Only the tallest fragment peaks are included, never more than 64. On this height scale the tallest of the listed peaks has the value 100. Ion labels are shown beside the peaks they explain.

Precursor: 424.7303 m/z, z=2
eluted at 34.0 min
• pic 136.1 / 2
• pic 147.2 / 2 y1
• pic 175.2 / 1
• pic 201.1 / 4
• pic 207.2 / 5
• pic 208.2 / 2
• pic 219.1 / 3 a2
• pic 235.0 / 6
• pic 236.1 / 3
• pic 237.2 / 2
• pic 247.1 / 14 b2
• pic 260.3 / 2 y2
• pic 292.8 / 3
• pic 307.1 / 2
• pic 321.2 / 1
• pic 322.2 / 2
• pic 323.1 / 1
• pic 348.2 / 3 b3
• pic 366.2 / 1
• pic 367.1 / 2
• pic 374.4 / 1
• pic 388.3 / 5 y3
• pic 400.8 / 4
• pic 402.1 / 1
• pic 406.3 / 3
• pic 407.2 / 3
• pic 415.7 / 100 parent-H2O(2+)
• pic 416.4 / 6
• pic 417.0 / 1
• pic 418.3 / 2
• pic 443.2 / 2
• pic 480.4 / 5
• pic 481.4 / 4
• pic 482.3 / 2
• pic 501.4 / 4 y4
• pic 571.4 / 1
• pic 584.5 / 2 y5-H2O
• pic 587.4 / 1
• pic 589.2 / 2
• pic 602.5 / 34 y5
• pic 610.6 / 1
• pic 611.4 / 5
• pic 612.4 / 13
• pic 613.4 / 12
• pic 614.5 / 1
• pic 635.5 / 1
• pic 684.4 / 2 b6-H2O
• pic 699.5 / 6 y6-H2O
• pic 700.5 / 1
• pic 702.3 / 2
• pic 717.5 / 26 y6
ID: MDTIQIK (very strong)
Modified residues: none
Formula: C36H65N9O12S
Mass error: -1.5 ppm
Bonds covered: 6 of 6
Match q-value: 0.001
Taxon: Bacteroides thetaiotaomicron
Residues the ladder does not order: none

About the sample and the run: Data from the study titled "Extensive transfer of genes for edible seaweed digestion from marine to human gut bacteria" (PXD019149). Material from Bacteroides thetaiotaomicron was analysed. The sample: strain: 3731. Proteins were proteolysed with trypsin. Instrument = LTQ Orbitrap Classic; fragmentation = CID. Fragments were measured at unit resolution, so match them within 0.5 m/z.